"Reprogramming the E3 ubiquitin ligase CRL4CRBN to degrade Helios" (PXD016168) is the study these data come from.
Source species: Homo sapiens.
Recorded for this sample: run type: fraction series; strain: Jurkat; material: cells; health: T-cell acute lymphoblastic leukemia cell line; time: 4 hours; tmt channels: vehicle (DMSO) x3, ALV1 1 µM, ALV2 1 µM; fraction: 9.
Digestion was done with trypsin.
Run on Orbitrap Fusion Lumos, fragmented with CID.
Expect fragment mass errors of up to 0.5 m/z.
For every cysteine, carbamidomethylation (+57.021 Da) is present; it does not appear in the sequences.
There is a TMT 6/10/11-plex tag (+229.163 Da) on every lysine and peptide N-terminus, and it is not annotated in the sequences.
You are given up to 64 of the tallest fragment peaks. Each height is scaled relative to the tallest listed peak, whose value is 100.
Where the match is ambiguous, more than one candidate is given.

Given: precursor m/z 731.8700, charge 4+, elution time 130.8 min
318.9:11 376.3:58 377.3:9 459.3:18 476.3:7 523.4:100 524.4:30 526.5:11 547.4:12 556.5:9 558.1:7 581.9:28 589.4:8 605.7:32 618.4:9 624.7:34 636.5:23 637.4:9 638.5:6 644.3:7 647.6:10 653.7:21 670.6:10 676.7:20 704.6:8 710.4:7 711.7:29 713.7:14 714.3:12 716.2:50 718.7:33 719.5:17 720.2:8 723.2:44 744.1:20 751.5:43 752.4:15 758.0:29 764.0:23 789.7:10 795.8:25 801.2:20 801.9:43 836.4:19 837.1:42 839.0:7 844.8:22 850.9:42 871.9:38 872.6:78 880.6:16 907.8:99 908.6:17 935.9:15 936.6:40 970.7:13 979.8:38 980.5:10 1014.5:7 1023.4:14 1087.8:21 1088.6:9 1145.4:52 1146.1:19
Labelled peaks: 318.9: y3++, 376.3: y1, 377.3: y1 isotope, 523.4: y2, 524.4: y2 isotope, 556.5: y8++, 618.4: y3-H2O, 636.5: y3, 637.4: y3 isotope, 670.6: y18+++, 720.2: y13++, 744.1: b11++, 751.5: y4, 752.4: y4 isotope, 801.2: b13++, 836.4: b14++, 871.9: b15++, 880.6: y5, 907.8: b16++, 935.9: b17++, 970.7: b18-H2O++, 979.8: b18++, 1023.4: b19++, 1087.8: b20++, 1145.4: b21++
Peptide candidates:
  LLTEMVMSHSQGGAAAGSSEDLM(+15.99)K - 99%
PTMs: oxidation on M23
Formula: C116[13C]8H208N30[15N]2O42S3
Monoisotopic mass: 2923.4495 Da
Error: +0.5 ppm
Share of listed intensity explained: 45%
Cleavages seen: 13 of 23
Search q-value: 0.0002
Protein match: ADP-ribosylation factor-binding protein GGA1 (GGA1, Q9UJY5)
Protein positions: 227-250
Precursor neutral mass: 2923.451 Da
Stretches of unproven order: L1-V6, M7-Q11